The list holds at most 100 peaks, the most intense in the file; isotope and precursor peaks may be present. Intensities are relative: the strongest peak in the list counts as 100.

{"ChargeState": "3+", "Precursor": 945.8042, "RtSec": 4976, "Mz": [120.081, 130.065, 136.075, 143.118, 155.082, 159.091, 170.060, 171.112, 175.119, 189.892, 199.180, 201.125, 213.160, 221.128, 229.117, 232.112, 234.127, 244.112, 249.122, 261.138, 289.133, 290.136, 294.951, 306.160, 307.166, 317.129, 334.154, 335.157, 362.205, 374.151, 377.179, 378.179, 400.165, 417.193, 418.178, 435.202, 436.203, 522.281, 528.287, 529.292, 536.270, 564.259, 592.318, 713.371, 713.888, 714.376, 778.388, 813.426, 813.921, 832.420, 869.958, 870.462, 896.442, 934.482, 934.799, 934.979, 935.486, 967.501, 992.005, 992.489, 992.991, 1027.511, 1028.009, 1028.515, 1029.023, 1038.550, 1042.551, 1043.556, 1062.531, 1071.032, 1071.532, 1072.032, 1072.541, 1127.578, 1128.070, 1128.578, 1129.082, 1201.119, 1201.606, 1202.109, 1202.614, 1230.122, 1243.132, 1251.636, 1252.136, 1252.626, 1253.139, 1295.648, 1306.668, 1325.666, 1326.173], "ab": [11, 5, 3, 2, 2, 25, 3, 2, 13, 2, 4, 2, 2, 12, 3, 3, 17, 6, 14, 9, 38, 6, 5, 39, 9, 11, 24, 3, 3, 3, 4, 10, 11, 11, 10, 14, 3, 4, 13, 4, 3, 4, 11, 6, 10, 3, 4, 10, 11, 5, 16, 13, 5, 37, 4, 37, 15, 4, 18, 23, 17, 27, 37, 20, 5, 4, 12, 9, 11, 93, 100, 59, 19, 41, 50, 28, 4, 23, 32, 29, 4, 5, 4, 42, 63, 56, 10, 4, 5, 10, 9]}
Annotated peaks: 1071.532 y(19)++ 13C; 1071.032 y(19)++; 1252.136 y(22)++ 13C; 1072.032 y(19)++ 13C2; 1252.626 y(22)++ 13C2; 1128.070 y(20)++ 13C; 1251.636 y(22)++; 1127.578 y(20)++; 306.160 a(2); 934.979 y(16)++ 13C; 934.482 y(16)++; 1028.009 y(18)++ 13C; 1201.606 y(21)++ 13C; 1202.109 y(21)++ 13C2; 1128.578 y(20)++ 13C2; 1027.511 y(18)++; 159.091 imm(W); 334.154 b(2); 1201.119 y(21)++; 1028.515 y(18)++ 13C2; 1072.541 y(19)++ 13C3; 992.005 y(17)++; 869.958 y(15)++; 935.486 y(16)++ 13C2; 249.122 int(FT); 435.202 b(3); 870.462 y(15)++ 13C; 175.119 y(1); 528.287 y(4); 221.128 int(FT-CO); 417.193 b(3)-H2O; 120.081 imm(F); 592.318 y(10)++; 1062.531 y(19)-NH3++; 813.921 y(14)++ 13C; 1253.139 y(22)++ 13C3; 813.426 y(14)++; 307.166 a(2) 13C; 713.371 y(12)++; 1029.023 y(18)++ 13C3; 564.259 b(4)-H2O; 1129.082 y(20)++ 13C3; 1038.550 y(9)-NH3; 1295.648 y(11)-NH3; 1202.614 y(21)++ 13C3; 1243.132 y(22)-NH3++; 529.292 y(4) 13C; 967.501 y(8)-NH3; 436.203 b(3) 13C; 362.205 int(TFL); 335.157 b(2) 13C; 201.125 int(LS)
Candidate sequences:
  WFTFLSADELAELEQATAQRPQQR, 99%
PTMs: none
Precursor error: -2.8 ppm
Bond coverage: 13 of 23
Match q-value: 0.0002
Measured neutral mass: 2834.391 Da
Order not shown by the fragments: W1-F2, A11-E12, L13-E14, Q15-R20, P21-Q23

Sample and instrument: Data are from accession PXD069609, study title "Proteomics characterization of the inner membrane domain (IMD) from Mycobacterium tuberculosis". The sample was obtained from Mycobacterium tuberculosis TBR27. Sample details: material: inner membrane domain fraction; medium: Middlebrook 7H9 with OADC. Protease: trypsin. The measurements were made on Q Exactive.